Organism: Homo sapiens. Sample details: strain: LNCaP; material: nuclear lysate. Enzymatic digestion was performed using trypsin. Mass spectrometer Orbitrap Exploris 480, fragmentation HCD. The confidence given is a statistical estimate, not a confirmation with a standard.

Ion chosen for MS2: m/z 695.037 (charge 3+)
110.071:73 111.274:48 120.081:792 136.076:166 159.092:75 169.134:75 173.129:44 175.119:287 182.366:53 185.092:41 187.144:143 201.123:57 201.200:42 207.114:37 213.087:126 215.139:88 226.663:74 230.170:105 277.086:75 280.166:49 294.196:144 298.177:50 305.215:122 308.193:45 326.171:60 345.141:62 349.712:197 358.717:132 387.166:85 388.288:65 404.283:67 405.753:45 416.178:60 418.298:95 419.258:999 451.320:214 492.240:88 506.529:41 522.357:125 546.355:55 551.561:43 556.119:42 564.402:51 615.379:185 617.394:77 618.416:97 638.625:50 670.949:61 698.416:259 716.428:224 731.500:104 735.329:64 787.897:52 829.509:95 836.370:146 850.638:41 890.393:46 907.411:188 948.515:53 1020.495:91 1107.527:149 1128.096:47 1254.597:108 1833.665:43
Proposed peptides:
  (tmtpro)-NPVTIFSLATNEMWR [confident, 99%]
PTMs: a TMTpro tag on the N-terminus
Formula: C88[13C]7H148N22[15N]2O26S
Theoretical neutral mass: 2082.0893 Da
Matched intensity: 60%
Protein: Single-stranded DNA-binding protein, mitochondrial (SSBP1, Q04837)
Protein positions: 52-66
Precursor neutral mass: 2082.089 Da
Residues whose order the peaks leave open: P2-V3, N11-E12, M13-W14
Peak assignments: y_1 (175.119); y_3 (492.240); y_5 (735.329); y_6 (836.370); y_7 (907.411); y_8 (1020.495); y_9 (1107.527); y_10 (1254.597); b_1 (419.258); b_3 (615.379); b_4 (716.428); b_5 (829.509); y_7-17 (890.393); b_4-18 (698.416); internal-VT-28 (173.129); internal-TI-28 (187.144); internal-VT (201.123); internal-TI (215.139); internal-PVT-18 (280.166); internal-PVT (298.177); internal-TNE (345.141); internal-ATNE (416.178); F immonium (120.081); W immonium (159.092); tag ion (305.215)